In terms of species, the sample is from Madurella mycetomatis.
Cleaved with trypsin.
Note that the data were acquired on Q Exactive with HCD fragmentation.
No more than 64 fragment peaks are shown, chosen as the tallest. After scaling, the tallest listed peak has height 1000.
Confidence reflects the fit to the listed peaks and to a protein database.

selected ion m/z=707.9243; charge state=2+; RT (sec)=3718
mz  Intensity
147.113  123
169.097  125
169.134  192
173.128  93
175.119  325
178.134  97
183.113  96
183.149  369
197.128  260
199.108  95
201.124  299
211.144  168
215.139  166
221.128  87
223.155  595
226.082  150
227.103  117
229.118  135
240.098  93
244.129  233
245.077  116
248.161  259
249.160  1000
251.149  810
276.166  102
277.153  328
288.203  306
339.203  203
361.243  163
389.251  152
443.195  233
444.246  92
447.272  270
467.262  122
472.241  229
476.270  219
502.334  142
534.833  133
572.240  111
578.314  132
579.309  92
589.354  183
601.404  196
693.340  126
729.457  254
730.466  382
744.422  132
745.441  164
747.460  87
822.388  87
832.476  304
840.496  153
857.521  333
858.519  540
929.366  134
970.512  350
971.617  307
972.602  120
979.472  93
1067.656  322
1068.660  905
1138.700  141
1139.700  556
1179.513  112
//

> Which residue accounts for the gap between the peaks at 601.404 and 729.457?
Subtraction gives 128.053, which matches the residue mass of glutamine (Q) (128.059).

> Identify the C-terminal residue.
Residue: arginine (R).

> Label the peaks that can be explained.
175.12 y1, 276.17 y2, 389.25 y3, 502.33 y4, 601.40 y5, 729.46 y6, 857.52 y7, 1067.66 y9, 1138.70 y10, 277.15 b2, 840.50 y7-NH3, 249.16 a2, 339.20 internal-PLQ, 467.26 internal-PLQQ

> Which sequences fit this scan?
1. YIAPLQQVILTR [99%]
Apparently also in the isolation window: HLPVMDENQDISGVLDITK (3+, m/z 708.69): 147.11 y1, 248.16 y2, 251.15 b2, 361.24 y3, 447.27 b4, 476.27 y4, 578.31 b5, 589.35 y5, 693.34 b6, 745.44 y7, 832.48 y8, 1179.51 b10